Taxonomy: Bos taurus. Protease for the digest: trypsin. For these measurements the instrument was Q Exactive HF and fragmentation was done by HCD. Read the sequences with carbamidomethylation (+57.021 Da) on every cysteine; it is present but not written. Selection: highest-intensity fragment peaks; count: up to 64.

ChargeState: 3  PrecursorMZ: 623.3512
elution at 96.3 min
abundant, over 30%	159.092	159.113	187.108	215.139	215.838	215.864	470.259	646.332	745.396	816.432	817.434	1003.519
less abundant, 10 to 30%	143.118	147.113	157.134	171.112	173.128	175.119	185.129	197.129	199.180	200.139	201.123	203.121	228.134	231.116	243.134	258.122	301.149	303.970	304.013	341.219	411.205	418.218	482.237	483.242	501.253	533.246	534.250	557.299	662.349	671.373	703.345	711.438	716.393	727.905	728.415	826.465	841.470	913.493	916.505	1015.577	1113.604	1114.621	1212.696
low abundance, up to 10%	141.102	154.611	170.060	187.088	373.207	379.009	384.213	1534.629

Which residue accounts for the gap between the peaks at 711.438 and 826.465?
For a gap of 115.027, the match is aspartate (D), with residue mass 115.027.

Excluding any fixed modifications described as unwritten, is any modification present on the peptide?
Nope.

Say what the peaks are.
147.113 [y1+ +K] | 373.207 [y3+ +PE] | 470.259 [y4+ +P] | 711.438 [y6+ +LK] | 826.465 [y7+ +D] | 913.493 [y8+ +S] | 1113.604 [y10+ +SL] | 1212.696 [y11+ +V] | 671.373 [y12++ +E] | 727.905 [y13++ +I] | 841.470 [y15++ +NL] | 187.108 [b2+ +SV] | 301.149 [b3+ +N] | 159.113 [a2+] | 341.219 [internal NLI]

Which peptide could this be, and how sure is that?
1. SVNLIEVSLSDLKPPEK, probability 99%

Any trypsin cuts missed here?
Zero.